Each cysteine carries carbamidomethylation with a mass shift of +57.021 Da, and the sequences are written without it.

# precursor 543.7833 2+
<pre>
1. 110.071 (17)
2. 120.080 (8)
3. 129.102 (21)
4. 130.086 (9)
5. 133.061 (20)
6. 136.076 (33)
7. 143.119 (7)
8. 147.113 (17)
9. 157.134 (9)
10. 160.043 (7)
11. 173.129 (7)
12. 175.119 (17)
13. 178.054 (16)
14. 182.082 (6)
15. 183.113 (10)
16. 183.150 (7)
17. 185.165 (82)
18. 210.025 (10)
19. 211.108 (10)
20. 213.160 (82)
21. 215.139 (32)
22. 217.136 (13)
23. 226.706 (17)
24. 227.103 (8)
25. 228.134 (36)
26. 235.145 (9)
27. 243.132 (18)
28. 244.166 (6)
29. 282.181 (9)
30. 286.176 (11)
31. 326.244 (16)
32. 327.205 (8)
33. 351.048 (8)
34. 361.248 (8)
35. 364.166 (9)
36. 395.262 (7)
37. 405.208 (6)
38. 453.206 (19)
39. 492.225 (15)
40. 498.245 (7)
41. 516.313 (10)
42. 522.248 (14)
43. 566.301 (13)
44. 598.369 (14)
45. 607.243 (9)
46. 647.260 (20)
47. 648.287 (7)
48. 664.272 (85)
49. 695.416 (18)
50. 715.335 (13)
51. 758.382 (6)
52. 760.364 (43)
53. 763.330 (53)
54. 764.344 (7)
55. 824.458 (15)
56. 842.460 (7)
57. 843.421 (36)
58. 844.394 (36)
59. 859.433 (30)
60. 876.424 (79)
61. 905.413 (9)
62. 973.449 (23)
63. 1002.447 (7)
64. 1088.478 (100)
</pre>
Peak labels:
147.113 → y1 +K
244.166 → y2 +P
760.364 → y6
859.433 → y7 +V
228.134 → b2 +LN
327.205 → b3 +V
129.102 → y1-H2O
130.086 → y1-NH3
211.108 → b2-NH3
Best match: LNVLDQCPK
Confidence: uncertain, 60%
Other contenders: none found
Observed mass: 1085.552 Da

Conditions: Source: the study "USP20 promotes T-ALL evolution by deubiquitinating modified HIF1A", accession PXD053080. Species of origin: Homo sapiens. Conditions of this sample: material: cell lysate immunoprecipitate; genotype: USP20-Flag overexpression; treatment: anti-Flag (USP20-Flag) pull-down. Protease used: trypsin. MS instrument: Orbitrap Exploris 480. Multiply charged fragments may be listed at their singly charged m/z, since the data were charge-deconvoluted.